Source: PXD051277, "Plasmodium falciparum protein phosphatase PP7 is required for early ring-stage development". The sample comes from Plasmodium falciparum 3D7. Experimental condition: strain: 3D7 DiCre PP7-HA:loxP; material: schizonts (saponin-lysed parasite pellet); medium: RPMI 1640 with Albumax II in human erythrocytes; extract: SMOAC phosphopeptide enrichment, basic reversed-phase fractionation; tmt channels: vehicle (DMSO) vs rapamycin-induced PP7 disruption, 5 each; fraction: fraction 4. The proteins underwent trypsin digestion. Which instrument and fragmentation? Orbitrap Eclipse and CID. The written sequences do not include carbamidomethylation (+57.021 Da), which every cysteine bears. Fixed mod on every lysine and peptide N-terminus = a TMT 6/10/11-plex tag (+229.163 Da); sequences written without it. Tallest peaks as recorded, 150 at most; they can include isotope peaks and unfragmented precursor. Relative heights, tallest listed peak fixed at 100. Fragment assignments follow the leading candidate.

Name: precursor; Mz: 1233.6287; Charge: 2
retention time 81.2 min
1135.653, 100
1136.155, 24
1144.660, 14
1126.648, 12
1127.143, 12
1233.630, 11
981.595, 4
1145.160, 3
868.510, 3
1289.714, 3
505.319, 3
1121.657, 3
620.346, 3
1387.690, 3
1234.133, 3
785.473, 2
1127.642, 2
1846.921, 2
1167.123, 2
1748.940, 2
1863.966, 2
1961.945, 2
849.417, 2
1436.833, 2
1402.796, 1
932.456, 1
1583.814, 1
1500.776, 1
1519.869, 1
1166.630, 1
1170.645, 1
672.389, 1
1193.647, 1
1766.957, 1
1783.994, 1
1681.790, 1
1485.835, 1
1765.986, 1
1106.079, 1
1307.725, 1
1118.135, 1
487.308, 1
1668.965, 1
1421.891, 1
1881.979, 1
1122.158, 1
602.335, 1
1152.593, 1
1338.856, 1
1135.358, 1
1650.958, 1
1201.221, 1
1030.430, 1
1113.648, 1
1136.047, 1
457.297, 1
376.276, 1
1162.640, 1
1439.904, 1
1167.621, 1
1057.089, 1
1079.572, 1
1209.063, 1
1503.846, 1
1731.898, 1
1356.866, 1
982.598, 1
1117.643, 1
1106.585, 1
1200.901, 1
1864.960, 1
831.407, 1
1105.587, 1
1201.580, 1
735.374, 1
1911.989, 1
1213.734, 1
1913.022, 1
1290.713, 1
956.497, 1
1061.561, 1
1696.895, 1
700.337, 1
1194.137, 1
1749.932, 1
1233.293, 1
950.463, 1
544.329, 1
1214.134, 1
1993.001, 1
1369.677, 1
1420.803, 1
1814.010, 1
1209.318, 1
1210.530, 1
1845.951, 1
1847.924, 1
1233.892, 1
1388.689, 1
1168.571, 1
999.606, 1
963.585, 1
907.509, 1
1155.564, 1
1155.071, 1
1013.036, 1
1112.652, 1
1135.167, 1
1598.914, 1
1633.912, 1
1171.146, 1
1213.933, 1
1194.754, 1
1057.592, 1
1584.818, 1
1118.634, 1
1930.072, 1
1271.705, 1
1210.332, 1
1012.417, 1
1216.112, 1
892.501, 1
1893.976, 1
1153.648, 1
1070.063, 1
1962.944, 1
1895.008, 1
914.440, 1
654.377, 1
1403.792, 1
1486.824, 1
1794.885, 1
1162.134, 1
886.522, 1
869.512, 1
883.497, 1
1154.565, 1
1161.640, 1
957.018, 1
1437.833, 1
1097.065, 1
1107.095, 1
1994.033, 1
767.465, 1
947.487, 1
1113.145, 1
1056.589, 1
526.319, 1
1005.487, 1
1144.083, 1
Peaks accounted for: 1233.630 parent++, 981.595 b7-H3PO4, 868.510 b6-H3PO4, 1289.714 y7-H3PO4, 505.319 y2, 620.346 y3, 1387.690 y7, 1234.133 parent++ isotope, 785.473 b5, 1846.921 b11, 1748.940 b11-H3PO4, 1863.966 b12-H3PO4, 1961.945 b12, 849.417 y5, 1436.833 b8, 1402.796 y8-H3PO4, 932.456 y6-H3PO4, 1583.814 y9-H3PO4, 1500.776 y8, 1519.869 b9-H3PO4, 672.389 b4, 1681.790 y9, 487.308 y2-H2O, 602.335 y3-H2O, 1338.856 b8-H3PO4, 1030.430 y6, 457.297 b2, 376.276 y1, 1079.572 b7, 1731.898 b10, 982.598 b7-H3PO4 isotope, 1864.960 b12-H3PO4 isotope, 831.407 y5-H2O, 735.374 y4, 1911.989 y12-H3PO4, 1290.713 y7-H3PO4 isotope, 956.497 y12-H3PO4++, 1061.561 b7-H2O, 1696.895 y10-H3PO4, 1749.932 b11-H3PO4 isotope, 544.329 b3, 1993.001 b13-H3PO4, 1369.677 y7-H2O, 1847.924 b11 isotope, 1388.689 y7 isotope, 1013.036 y13-H3PO4++, 1633.912 b10-H3PO4, 1584.818 y9-H3PO4 isotope, 1012.417 y6-H2O, 1962.944 b12 isotope, 654.377 b4-H2O, 1403.792 y8-H3PO4 isotope, 1794.885 y10, 869.512 b6-H3PO4 isotope, 1437.833 b8 isotope, 767.465 b5-H2O, 526.319 b3-H2O, 1005.487 y12++
Top candidate: NISQIT(ph)IKT(ph)NDDEK [very high]
Modifications: phosphorylation on T6 and phosphorylation on T9
Chemical formula: C91[13C]12H177N22[15N]3O39P2
Calculated mass: 2465.2424 Da
Precursor error: +0.2 ppm
Explained intensity: 25%
Bond coverage: 12 of 13
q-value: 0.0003
Protein: CCAAT-box DNA binding protein subunit B (PF3D7_0618000, C6KT20)
Location: 442-455